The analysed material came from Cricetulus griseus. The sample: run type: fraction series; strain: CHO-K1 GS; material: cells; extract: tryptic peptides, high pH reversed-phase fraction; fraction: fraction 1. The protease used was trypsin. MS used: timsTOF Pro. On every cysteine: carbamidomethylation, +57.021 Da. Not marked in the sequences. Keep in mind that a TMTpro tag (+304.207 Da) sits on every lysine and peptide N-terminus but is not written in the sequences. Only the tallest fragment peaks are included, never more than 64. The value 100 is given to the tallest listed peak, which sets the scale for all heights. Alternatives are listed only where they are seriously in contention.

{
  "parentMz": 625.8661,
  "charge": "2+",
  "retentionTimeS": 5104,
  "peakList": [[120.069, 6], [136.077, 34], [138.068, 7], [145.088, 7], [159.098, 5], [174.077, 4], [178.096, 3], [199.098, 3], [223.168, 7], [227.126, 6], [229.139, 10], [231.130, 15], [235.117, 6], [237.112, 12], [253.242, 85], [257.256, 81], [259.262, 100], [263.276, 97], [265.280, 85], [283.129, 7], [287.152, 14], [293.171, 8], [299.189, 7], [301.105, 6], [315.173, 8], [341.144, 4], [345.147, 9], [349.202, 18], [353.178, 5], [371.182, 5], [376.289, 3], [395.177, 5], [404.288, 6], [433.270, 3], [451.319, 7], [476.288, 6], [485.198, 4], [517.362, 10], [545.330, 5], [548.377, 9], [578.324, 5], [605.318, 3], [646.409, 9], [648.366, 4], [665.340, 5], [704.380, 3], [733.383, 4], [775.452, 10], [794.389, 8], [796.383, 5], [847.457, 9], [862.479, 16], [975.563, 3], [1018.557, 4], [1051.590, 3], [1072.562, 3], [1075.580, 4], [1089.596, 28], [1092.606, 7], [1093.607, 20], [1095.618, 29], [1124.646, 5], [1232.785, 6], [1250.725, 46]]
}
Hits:
1. VLEESITR | 90%
Modifications: only the fixed ones | Theoretical neutral mass: 1249.7203 Da | Mass error: -2.1 ppm | Intensity explained: 13% | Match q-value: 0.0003
Fragment assignments: 376.289 a1, 404.288 b1, 476.288 y4, 517.362 b2, 605.318 y5, 646.409 b3, 775.452 b4, 847.457 y7, 862.479 b5, 975.563 b6, 1250.725 parent